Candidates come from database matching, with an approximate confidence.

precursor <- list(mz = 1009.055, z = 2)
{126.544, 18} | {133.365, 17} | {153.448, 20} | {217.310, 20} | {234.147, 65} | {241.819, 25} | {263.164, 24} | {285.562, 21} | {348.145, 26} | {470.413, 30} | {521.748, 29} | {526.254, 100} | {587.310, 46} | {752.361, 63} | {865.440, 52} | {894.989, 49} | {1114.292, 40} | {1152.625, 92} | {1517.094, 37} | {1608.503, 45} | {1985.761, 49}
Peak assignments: 526.25 [y(4)], 234.15 [y(2)], 752.36 [b(7)], 865.44 [b(8)], 894.99 [y(16)^2]
Assignment: LDTDGIHLLSSLLLYESK (confidence 90%)
PTMs: none; Molecular formula: C91H149N21O30; Calculated monoisotopic mass: 2016.0779 Da; Matched intensity: 38%; Bond coverage: 5 of 17; Source protein: Cyclin-dependent kinase 18 (CDK18, Q07002); Species: Homo sapiens; Measured neutral mass: 2016.095 Da; Residues whose order the peaks leave open: L1-D2, T3-H7, L9-L14, Y15-E16, S17-K18

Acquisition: Origin (species): Homo sapiens. The digest was prepared with trypsin. Fragmentation | HCD.